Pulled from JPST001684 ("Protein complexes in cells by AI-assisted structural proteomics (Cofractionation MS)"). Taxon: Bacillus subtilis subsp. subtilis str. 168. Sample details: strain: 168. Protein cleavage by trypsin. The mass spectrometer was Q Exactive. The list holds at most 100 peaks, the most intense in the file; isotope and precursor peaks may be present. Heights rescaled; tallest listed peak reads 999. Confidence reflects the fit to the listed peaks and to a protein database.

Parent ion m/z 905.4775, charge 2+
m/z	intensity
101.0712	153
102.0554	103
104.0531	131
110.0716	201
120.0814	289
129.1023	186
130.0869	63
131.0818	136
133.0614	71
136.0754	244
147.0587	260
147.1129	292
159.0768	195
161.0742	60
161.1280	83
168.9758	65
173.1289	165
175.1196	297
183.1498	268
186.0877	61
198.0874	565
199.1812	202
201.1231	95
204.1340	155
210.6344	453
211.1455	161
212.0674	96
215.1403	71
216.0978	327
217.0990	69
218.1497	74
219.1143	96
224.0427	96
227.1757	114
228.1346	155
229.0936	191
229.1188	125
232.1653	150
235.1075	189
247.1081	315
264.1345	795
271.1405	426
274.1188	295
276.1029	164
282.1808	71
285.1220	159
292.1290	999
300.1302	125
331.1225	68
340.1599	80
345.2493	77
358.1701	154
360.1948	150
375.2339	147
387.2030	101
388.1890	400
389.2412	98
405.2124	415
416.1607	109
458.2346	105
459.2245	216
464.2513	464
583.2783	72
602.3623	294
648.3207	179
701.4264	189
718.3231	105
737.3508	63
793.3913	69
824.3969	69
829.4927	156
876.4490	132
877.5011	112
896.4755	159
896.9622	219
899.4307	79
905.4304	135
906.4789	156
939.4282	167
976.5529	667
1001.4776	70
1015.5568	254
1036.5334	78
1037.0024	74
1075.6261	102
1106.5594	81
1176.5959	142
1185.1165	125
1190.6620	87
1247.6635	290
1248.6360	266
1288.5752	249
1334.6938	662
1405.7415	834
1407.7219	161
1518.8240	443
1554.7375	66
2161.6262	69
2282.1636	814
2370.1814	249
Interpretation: QYIASGDVFQVNLSIR (0.99)
PTMs: none
Elemental formula: C81H128N22O25
Precursor mass error: -0.9 ppm
Backbone bonds with an ion: 12 of 15
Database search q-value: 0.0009
Source protein: Aminodeoxychorismate synthase component 1 (pabB, P28820)
Position in protein: 211-226
Organism: Bacillus subtilis
Observed mass: 1808.940 Da
Explained peaks: a1 = 101.0712, immonium F = 120.0814, int(AS-28) = 131.0818, immonium Y = 136.0754, int(AS) = 159.0768, int(LS-28) = 173.1289, y1 = 175.1196, int(ASG-18) = 198.0874, int(LS) = 201.1231, int(ASG) = 216.0978, int(ASG) 13C = 217.0990, int(QV) = 228.1346, a2 = 264.1345, b2-18 = 274.1188, b2 = 292.1290, int(ASGD) = 331.1225, y3 = 375.2339, b3-18 = 387.2030, b3-17 = 388.1890, b3 = 405.2124, b4-18 = 458.2346, b4-17 = 459.2245, y5 = 602.3623, y6 = 701.4264, y7 = 829.4927, precursor-18^2 = 896.4755, precursor-17^2 = 896.9622, y8 = 976.5529, y9 = 1075.6261, y10 = 1190.6620, y11 = 1247.6635, y12 = 1334.6938, y13 = 1405.7415, y14 = 1518.8240